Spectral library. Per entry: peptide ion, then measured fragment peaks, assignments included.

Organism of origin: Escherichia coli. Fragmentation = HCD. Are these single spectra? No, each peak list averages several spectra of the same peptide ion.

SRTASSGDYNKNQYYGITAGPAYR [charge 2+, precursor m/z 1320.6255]
- 90.095 (I=7)
- 92.564 (I=8)
- 110.071 (I=10)
- 115.087 (I=6)
- 116.071 (I=4)
- 129.102 (I=15)
- 136.076 (I=14) [immonium Y]
- 137.116 (I=11)
- 141.102 (I=3) [internal PA-CO]
- 146.732 (I=4)
- 146.737 (I=5)
- 146.787 (I=6)
- 146.793 (I=7)
- 146.843 (I=5)
- 155.081 (I=6) [internal GP]
- 158.092 (I=6) [y1-NH3+]
- 169.097 (I=10) [internal PA]
- 175.118 (I=38) [y1+]
- 185.127 (I=11)
- 209.103 (I=4)
- 227.113 (I=20) [b2-NH3+]
- 244.140 (I=6) [b2+]
- 262.151 (I=4)
- 270.181 (I=4)
- 278.149 (I=3)
- 310.151 (I=4)
- 321.155 (I=8) [y2-NH3+]
- 328.161 (I=4) [b3-NH3+]
- 338.182 (I=3) [y2+]
- 345.188 (I=4) [b3+]
- 489.246 (I=8) [y4-NH3+]
- 506.271 (I=7) [y4+]
- 513.351 (I=4)
- 546.266 (I=11) [y5-NH3+]
- 563.293 (I=19) [y5+]
- 634.329 (I=11) [y6+]
- 664.336 (I=7)
- 665.322 (I=6)
- 690.354 (I=9)
- 735.378 (I=15) [y7+]
- 744.328 (I=4) [b8-H2O+]
- 762.335 (I=100) [b8+]
- 905.481 (I=15) [y9+]
- 925.533 (I=8)
- 1056.470 (I=3)
- 1068.549 (I=11) [y10+]
- 1167.531 (I=4) [b11+]
- 1231.606 (I=6) [y11+]
- 1290.097 (I=5)
- 1298.606 (I=9)
- 1304.093 (I=5)
- 1311.618 (I=18) [precursor-H2O++]
- 1312.115 (I=42) [precursor-NH3++]
- 1324.791 (I=64)
- 1341.812 (I=8)
- 1342.811 (I=56)
- 1473.701 (I=10) [y13+]
- 1878.902 (I=23) [y16+]
Chance of being right: 99%